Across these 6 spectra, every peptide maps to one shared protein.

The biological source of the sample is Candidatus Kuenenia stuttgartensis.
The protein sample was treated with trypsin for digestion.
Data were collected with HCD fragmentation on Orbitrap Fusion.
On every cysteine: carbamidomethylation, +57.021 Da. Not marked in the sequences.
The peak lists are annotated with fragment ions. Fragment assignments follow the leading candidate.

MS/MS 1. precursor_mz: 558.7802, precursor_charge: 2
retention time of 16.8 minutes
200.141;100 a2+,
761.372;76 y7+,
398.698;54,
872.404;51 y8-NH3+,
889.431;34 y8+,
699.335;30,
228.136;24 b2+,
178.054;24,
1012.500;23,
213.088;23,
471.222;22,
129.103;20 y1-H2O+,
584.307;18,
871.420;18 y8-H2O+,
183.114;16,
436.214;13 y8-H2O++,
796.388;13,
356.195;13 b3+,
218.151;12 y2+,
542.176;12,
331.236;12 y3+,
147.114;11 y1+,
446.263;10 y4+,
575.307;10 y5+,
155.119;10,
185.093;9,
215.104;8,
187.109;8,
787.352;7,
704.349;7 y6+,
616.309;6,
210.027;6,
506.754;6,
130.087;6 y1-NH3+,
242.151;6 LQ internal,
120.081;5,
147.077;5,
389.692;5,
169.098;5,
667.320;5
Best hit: NLQGEEDLAK, 99%

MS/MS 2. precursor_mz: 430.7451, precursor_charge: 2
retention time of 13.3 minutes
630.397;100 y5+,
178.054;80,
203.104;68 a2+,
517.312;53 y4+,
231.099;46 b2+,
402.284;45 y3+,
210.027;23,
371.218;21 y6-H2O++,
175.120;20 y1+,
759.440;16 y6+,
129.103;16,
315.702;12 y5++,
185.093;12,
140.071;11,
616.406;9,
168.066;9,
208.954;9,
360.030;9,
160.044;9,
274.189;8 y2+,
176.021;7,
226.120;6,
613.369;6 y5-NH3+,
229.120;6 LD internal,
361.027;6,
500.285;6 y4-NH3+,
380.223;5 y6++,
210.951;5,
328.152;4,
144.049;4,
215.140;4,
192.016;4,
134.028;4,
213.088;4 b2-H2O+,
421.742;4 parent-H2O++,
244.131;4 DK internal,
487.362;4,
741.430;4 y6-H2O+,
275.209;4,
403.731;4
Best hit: TELDKVR, 99%

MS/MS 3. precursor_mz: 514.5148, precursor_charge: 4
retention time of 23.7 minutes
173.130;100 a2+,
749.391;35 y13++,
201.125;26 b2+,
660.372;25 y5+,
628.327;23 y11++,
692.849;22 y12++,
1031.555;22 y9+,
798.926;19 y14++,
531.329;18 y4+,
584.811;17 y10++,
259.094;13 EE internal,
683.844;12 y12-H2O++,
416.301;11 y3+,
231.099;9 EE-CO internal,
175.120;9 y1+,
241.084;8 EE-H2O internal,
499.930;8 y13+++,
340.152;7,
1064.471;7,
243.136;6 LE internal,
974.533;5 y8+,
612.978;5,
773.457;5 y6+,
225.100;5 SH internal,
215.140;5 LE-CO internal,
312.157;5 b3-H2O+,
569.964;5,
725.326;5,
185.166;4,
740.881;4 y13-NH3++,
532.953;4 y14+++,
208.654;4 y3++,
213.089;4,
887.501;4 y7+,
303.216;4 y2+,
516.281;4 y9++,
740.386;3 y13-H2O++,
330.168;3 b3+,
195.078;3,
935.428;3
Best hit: SLEEVLESHGSNIEDLKR, 99%

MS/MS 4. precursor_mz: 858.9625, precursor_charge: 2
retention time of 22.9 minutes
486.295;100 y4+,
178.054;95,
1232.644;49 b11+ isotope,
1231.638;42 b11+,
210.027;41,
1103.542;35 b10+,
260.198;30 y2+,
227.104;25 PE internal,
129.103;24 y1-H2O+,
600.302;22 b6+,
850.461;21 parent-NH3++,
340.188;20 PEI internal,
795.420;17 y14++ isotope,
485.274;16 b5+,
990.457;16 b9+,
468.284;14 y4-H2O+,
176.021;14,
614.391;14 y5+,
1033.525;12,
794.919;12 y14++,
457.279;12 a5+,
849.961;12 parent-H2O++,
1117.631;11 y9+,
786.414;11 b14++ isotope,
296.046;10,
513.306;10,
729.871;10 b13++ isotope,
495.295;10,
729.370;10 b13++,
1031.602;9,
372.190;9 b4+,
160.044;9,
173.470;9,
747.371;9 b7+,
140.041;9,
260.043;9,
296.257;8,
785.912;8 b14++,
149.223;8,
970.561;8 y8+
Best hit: KGGEIDFNELKPEIK, 99%

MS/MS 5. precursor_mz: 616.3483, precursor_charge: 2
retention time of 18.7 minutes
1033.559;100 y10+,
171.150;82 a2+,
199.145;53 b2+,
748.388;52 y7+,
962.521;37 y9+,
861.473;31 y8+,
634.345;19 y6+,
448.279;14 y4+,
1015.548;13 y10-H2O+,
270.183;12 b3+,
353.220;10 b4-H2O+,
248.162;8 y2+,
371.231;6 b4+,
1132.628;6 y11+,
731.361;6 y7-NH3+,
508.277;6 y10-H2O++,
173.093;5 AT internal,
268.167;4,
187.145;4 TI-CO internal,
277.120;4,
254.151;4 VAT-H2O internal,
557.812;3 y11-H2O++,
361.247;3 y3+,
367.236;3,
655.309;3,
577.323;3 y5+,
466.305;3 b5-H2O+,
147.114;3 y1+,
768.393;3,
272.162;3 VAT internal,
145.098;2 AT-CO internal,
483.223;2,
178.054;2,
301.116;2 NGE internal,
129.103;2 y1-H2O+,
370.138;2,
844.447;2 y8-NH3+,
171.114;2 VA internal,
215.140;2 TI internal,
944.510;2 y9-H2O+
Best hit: VVATINGESITK, 99%

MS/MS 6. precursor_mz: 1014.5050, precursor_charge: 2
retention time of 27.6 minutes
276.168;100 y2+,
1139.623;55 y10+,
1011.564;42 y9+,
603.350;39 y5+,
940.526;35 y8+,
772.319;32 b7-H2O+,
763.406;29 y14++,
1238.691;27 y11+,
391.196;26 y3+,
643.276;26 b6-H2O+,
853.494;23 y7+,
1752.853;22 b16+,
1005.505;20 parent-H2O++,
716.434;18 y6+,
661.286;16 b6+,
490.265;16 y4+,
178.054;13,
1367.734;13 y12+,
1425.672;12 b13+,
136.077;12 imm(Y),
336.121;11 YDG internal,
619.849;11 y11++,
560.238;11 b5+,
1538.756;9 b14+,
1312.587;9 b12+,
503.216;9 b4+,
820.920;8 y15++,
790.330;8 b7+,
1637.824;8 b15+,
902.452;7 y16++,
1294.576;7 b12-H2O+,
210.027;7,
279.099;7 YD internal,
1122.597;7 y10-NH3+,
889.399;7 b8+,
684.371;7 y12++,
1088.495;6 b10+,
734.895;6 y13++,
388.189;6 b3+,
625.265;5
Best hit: [Gln->pyro-Glu]-QIYDGTEVQASHILVDTR, 99%

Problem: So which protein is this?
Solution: peptidylprolyl isomerase (surA, Q1PW67, Kuenenia stuttgartiensis).

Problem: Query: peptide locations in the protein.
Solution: VVATINGESITK (54-65), TELDKVR (119-125), SLEEVLESHGSNIEDLKR (138-155), QIYDGTEVQASHILVDTR (185-202), NLQGEEDLAK (203-212), KGGEIDFNELKPEIK (295-309).

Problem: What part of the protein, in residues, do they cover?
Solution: Of the 333 residues in the protein, the peptides cover 80, or 24%.